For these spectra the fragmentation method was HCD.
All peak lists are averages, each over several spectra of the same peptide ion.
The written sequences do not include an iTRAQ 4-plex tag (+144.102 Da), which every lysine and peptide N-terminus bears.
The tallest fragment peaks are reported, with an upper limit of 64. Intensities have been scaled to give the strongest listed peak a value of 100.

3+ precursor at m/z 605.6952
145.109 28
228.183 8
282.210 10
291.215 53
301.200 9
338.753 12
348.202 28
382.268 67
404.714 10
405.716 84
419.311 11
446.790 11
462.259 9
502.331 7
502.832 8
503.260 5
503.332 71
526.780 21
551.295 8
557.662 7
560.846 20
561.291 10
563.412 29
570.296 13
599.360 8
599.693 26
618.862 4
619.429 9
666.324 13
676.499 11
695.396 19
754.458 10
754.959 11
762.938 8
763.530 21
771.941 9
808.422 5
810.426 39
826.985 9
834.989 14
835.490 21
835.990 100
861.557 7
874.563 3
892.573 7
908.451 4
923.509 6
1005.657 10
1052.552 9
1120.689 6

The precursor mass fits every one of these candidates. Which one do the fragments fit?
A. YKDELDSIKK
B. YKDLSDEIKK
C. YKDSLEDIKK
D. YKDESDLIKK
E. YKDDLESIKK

Best fit: E
Series b and y, matched ions: 16 for A, 12 for B, 12 for C, 12 for D and 24 for E.

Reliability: 99%
What each peak is: [(145.11, "tag ion"), (282.21, "y2^2+"), (291.22, "y1"), (338.75, "y3^2+"), (348.20, "b3^2+"), (382.27, "y4^2+"), (405.72, "b4^2+"), (446.79, "y5^2+"), (462.26, "b5^2+"), (503.26, "internal-KDD"), (503.33, "y6^2+"), (526.78, "b6^2+"), (560.85, "y7^2+"), (561.29, "b7-H2O^2+"), (563.41, "y2"), (570.30, "b7^2+"), (599.69, "prec-H2O^3+"), (676.50, "y3"), (695.40, "b3"), (754.46, "y9^2+"), (754.96, "y9^2+ 13C"), (762.94, "b9^2+"), (763.53, "y4"), (810.43, "b4"), (874.56, "y5-H2O"), (892.57, "y5"), (923.51, "b5"), (1005.66, "y6"), (1052.55, "b6"), (1120.69, "y7")]